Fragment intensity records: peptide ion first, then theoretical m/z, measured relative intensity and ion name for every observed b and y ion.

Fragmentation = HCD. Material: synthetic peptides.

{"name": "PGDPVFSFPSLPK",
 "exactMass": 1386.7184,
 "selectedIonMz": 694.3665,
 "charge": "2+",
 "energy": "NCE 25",
 "ms2": {"155.081": [9, "b2"],"244.166": [60, "y2"],"270.108": [100, "b3"],"357.250": [2, "y3"],"367.161": [11, "b4"],"466.230": [26, "b5"],"541.334": [30, "y5"],"559.816": [55, "y10++"],"613.298": [21, "b6"],"617.329": [10, "y11++"],"688.403": [17, "y6"],"700.330": [9, "b7"],"775.435": [42, "y7"],"847.398": [14, "b8"],"922.503": [65, "y8"],"1021.572": [14, "y9"],"1031.483": [4, "b10"],"1118.625": [92, "y10"],"1144.567": [23, "b11"],"1233.651": [11, "y11"],"1290.673": [19, "y12"]}}

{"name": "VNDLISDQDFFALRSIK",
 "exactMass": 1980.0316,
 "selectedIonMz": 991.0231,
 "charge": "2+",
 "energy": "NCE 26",
 "ms2": {"147.113": [14, "y1"],"214.119": [8, "b2"],"260.197": [6, "y2"],"329.146": [69, "b3"],"347.229": [13, "y3"],"442.230": [81, "b4"],"503.330": [26, "y4"],"555.314": [44, "b5"],"616.414": [13, "y5"],"642.346": [7, "b6"],"687.451": [22, "y6"],"713.870": [23, "y12++"],"757.373": [22, "b7"],"770.412": [25, "y13++"],"817.912": [2, "b14++"],"826.954": [74, "y14++"],"834.520": [15, "y7"],"861.428": [9, "b15++"],"884.467": [42, "y15++"],"885.431": [2, "b8"],"917.970": [9, "b16++"],"941.489": [23, "y16++"],"981.588": [66, "y8"],"1000.458": [26, "b9"],"1096.615": [21, "y9"],"1147.527": [3, "b10"],"1224.674": [54, "y10"],"1294.595": [3, "b11"],"1339.700": [19, "y11"],"1365.632": [2, "b12"],"1426.733": [100, "y12"],"1478.716": [3, "b13"],"1539.817": [24, "y13"],"1634.817": [5, "b14"],"1767.928": [2, "y15"],"1834.933": [4, "b16"]}}

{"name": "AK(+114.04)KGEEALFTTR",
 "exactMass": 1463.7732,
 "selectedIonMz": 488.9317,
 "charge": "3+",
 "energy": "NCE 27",
 "ms2": {"175.119": [3, "y1"],"262.645": [8, "y4++"],"276.167": [6, "y2"],"314.182": [3, "b2"],"314.674": [2, "b5++"],"319.187": [4, "y5++"],"377.214": [38, "y3"],"379.196": [5, "b6++"],"414.714": [20, "b7++"],"471.256": [12, "b8++"],"524.283": [100, "y4"],"544.790": [2, "b9++"],"576.306": [6, "y10++"],"628.341": [6, "b5"],"637.367": [31, "y5"],"697.375": [2, "y11++"],"708.404": [10, "y6"],"757.384": [8, "b6"],"828.421": [24, "b7"],"837.446": [3, "y7"],"941.505": [7, "b8"],"1023.511": [1, "y9"]}}

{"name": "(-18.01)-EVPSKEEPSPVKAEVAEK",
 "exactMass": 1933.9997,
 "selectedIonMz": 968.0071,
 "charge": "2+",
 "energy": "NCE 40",
 "ms2": {"147.113": [79, "y1"],"211.108": [10, "b2"],"276.155": [55, "y2"],"308.160": [26, "b3"],"347.193": [100, "y3"],"395.193": [8, "b4"],"446.261": [59, "y4"],"485.782": [2, "y9++"],"523.287": [7, "b5"],"575.304": [32, "y5"],"577.824": [2, "y11++"],"646.341": [62, "y6"],"652.330": [87, "b6"],"680.859": [7, "b13++"],"745.380": [3, "b14++"],"774.436": [44, "y7"],"781.373": [42, "b7"],"862.957": [3, "y16++"],"873.504": [5, "y8"],"878.425": [4, "b8"],"965.457": [13, "b9"],"970.557": [33, "y9"],"1057.589": [10, "y10"],"1154.642": [56, "y11"],"1161.579": [12, "b11"],"1283.684": [7, "y12"],"1289.674": [3, "b12"],"1360.711": [5, "b13"],"1412.727": [9, "y13"],"1489.753": [5, "b14"],"1540.822": [2, "y14"],"1627.854": [5, "y15"]}}

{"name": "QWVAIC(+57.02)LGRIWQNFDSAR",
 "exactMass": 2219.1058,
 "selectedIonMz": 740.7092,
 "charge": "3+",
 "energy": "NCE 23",
 "ms2": {"175.119": [2, "y1"],"315.145": [17, "b2"],"333.188": [5, "y3"],"414.214": [10, "b3"],"448.215": [5, "y4"],"485.251": [5, "b4"],"512.236": [5, "y8++"],"598.335": [5, "b5"],"599.332": [2, "b10++"],"646.828": [5, "y10++"],"675.339": [24, "y11++"],"709.326": [7, "y6"],"731.881": [29, "y12++"],"811.896": [100, "y13++"],"837.385": [7, "y7"],"868.438": [43, "y14++"],"903.957": [67, "y15++"],"953.491": [55, "y16++"],"1023.464": [5, "y8"],"1046.531": [2, "y17++"]}}